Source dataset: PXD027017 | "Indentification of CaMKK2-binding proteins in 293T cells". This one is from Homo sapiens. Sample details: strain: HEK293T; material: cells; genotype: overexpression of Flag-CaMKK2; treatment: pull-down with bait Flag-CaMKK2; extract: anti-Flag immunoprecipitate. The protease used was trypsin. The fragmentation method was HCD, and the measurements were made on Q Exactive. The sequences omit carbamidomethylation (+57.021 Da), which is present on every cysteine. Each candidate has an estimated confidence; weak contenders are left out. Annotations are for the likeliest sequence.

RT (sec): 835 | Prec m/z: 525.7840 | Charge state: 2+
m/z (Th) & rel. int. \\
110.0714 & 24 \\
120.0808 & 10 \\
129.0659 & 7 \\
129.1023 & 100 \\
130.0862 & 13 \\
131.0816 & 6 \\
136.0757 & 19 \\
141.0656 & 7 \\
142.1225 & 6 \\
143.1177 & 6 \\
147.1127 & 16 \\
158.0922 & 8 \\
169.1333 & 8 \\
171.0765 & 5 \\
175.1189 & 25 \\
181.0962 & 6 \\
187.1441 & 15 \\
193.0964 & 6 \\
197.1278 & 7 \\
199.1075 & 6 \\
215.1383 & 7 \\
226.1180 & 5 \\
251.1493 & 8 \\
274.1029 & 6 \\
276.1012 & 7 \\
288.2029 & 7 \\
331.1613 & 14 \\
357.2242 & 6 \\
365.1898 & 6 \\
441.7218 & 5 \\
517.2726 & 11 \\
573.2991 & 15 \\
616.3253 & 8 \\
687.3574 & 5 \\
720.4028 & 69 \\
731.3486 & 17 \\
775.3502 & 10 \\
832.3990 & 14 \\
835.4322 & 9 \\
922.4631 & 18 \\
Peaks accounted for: 175.1189 is y1 +R, 720.4028 is y6, 835.4322 is y7 +D, 922.4631 is y8 +S, 331.1613 is b3 +KSD, 158.0922 is y1-NH3, 199.1075 is b2-NH3, 517.2726 is parent-NH3++, 136.0757 is Y immonium
Matches: {"KSDPVVSYR": "very strong"}
Modifications: none | Elemental formula: C46H75N13O15 | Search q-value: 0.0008 | Protein: Elongation factor 2 (EEF2, P13639) | Taxon: Homo sapiens | Precursor neutral mass: 1049.553 Da | Order not shown by the fragments: P4-Y8